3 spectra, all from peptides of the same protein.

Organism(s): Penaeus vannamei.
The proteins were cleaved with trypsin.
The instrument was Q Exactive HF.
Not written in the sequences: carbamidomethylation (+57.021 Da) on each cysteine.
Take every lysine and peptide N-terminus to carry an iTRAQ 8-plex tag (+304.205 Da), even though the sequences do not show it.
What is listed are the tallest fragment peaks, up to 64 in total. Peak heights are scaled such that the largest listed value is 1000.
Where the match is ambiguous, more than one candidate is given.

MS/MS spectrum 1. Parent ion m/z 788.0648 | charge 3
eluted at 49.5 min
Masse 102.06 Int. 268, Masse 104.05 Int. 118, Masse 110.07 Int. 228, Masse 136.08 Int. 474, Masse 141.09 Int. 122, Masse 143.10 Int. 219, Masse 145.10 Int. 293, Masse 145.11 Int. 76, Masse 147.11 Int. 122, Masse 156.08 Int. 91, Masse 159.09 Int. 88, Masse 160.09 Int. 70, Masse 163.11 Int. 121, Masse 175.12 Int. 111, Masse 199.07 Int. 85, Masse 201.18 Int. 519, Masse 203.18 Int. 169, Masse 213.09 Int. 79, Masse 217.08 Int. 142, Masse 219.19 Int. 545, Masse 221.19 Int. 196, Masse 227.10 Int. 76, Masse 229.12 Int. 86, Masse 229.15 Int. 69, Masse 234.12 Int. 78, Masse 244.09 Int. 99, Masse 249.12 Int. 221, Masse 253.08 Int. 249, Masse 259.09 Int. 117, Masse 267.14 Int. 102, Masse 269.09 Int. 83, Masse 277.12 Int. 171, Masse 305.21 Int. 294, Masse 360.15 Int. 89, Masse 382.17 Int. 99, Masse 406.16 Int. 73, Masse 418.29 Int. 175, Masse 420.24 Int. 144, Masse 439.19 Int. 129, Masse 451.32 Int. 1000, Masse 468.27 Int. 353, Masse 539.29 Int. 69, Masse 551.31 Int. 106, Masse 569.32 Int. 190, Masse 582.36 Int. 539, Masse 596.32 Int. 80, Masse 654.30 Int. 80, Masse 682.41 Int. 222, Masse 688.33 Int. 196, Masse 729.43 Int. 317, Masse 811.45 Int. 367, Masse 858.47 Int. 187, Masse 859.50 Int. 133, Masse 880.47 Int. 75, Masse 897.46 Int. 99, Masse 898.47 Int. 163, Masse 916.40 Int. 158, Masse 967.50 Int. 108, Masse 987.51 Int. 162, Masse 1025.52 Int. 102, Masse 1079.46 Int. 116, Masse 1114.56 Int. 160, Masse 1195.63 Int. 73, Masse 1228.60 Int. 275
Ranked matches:
* YTLESSENFEEFMK	near certain
Matched peaks:
451.32 y1 +K
582.36 y2 +M
729.43 y3 +F
858.47 y4 +E
987.51 y5 +E
468.27 b1 +Y
569.32 b2 +T
682.41 b3 +L
811.45 b4 +E
898.47 b5 +S
1114.56 b7 +SE
1228.60 b8 +N
551.31 b2-H2O
880.47 b5-H2O
967.50 b6-H2O
199.07 internal ES-H2O
217.08 internal ES
244.09 internal EN
249.12 internal FE-CO
259.09 internal EE
277.12 internal FE
406.16 internal FEE
102.06 imm E
104.05 imm M
136.08 imm Y

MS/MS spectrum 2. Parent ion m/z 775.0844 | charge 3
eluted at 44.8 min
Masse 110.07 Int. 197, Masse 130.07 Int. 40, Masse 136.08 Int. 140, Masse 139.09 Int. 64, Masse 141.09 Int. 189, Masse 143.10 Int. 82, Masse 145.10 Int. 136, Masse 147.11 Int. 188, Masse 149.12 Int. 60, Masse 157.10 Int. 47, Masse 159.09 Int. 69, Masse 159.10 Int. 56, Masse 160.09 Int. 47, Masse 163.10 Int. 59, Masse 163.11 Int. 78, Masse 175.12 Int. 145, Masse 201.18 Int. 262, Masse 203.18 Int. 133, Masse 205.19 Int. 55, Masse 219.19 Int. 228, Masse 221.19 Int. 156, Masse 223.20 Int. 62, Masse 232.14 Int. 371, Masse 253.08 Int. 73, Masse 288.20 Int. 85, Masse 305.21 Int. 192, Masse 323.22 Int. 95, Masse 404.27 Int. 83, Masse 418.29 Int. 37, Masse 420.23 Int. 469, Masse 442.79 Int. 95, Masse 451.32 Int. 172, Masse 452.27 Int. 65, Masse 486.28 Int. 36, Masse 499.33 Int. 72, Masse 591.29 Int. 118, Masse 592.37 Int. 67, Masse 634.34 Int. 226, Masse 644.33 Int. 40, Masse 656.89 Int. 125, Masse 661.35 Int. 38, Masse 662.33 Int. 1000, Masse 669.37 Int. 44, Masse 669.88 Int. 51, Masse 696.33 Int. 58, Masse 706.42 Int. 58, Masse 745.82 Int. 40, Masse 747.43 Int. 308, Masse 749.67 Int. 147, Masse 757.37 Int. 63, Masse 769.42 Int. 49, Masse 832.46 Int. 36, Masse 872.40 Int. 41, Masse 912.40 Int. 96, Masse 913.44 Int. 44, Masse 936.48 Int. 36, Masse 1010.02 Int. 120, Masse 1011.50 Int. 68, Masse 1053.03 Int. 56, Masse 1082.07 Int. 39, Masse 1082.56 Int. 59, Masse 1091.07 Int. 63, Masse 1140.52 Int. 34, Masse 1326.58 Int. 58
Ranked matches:
* FKLGEEVSETTFDGR	near certain
Matched peaks:
175.12 y1 +R
232.14 y2 +G
696.33 y6
912.40 y8 +SE
1140.52 y10 +EV
1326.58 y12 +GE
936.48 y14^2 +KL
442.79 b2^2 +FK
499.33 b3^2 +L
592.37 b5^2 +GE
656.89 b6^2 +E
706.42 b7^2 +V

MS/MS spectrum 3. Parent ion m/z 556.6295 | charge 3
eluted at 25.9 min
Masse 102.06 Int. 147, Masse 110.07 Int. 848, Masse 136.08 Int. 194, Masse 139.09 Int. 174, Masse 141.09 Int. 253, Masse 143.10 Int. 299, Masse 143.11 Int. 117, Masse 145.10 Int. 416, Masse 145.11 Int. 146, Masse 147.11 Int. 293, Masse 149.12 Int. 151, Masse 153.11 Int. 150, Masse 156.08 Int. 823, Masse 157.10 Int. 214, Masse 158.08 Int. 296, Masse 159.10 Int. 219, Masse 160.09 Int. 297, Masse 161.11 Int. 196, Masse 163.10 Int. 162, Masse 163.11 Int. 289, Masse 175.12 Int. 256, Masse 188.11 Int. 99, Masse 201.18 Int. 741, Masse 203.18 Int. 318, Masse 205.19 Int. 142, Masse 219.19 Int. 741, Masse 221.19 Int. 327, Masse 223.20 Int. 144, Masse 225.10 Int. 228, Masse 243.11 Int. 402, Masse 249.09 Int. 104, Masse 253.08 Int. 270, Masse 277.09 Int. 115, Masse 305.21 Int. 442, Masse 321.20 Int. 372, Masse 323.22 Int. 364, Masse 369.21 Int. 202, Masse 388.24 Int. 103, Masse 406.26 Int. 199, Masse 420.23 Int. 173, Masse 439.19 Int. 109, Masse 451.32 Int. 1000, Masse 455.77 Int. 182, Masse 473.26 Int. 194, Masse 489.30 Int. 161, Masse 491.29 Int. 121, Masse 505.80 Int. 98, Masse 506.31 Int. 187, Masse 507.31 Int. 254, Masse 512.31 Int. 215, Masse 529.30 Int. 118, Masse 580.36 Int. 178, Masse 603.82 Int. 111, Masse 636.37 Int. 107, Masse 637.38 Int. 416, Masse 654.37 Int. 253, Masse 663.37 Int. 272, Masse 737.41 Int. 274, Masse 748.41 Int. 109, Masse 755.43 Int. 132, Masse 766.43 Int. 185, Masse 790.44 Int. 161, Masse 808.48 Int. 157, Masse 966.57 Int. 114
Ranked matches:
* TTFTM(ox)EGEK	near certain
Matched peaks:
451.32 y1 +K
580.36 y2 +E
637.38 y3 +G
766.43 y4 +E
406.26 b1 +T
507.31 b2 +T
654.37 b3 +F
755.43 b4 +T
748.41 y4-H2O
489.30 b2-H2O
636.37 b3-H2O
737.41 b4-H2O
102.06 imm E

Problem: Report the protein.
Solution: Intracellular fatty acid binding protein (C7M84_003131, A0A3R7QTV0).

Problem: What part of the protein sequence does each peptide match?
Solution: YTLESSENFEEFMK (8-21), FKLGEEVSETTFDGR (64-78), TTFTMEGEK (82-90).

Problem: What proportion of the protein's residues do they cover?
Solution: Of the 132 residues in the protein, the peptides cover 38, or 29%.